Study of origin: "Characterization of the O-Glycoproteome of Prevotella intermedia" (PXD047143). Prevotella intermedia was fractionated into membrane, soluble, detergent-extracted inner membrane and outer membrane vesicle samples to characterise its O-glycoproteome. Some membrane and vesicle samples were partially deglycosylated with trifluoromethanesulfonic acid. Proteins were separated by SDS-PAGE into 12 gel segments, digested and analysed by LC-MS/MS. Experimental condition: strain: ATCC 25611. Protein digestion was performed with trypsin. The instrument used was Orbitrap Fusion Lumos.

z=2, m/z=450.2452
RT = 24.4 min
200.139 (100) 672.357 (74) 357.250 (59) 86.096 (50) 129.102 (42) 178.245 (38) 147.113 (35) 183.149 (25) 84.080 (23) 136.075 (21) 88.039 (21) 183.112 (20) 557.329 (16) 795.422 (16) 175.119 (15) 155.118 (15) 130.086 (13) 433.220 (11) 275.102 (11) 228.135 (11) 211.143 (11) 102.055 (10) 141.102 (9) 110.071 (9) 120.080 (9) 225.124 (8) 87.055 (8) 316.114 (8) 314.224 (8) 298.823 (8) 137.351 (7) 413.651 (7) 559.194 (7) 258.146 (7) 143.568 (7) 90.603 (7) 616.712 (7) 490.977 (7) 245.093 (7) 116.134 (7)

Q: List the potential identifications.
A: NIDAEPIK (prob. 95%)

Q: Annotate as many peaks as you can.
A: imm(K-NH3) (84.080); imm(L/I) (86.096); a1 (87.055); imm(D) (88.039); imm(E) (102.055); y1-H2O (129.102); y1-NH3 (130.086); y1 (147.113); internal PI-CO (183.149); a2 (200.139); internal PI (211.143); b2 (228.135); internal DAE (316.114); y3 (357.250); y5 (557.329); y6 (672.357)